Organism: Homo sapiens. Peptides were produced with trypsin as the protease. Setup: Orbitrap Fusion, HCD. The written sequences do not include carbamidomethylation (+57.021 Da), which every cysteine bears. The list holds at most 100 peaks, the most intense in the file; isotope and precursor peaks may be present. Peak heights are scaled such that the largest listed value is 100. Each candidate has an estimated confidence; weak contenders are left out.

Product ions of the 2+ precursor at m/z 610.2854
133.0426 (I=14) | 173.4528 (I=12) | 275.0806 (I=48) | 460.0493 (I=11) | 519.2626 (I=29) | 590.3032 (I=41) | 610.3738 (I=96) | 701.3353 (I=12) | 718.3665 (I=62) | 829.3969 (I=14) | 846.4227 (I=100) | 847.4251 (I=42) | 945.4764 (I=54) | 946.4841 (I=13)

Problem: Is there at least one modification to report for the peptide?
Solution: None.

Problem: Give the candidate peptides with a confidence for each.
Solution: GGCVQQATGWR - confident

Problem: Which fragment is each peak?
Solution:
- y7+, 846.4227
- y6+, 718.3665
- y8+, 945.4764
- b3+, 275.0806
- y7+ isotope, 847.4251
- y5+, 590.3032
- y4+, 519.2626
- y7-NH3+, 829.3969
- immonium C(cam), 133.0426
- y8+ isotope, 946.4841
- y6-NH3+, 701.3353

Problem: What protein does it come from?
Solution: RNA-binding protein 6 (RBM6, P78332), residues 1055 to 1065.

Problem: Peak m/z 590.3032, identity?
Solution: The signal at m/z 590.3032 corresponds to y5+, namely the last 5 residues (ATGWR), charge 1+.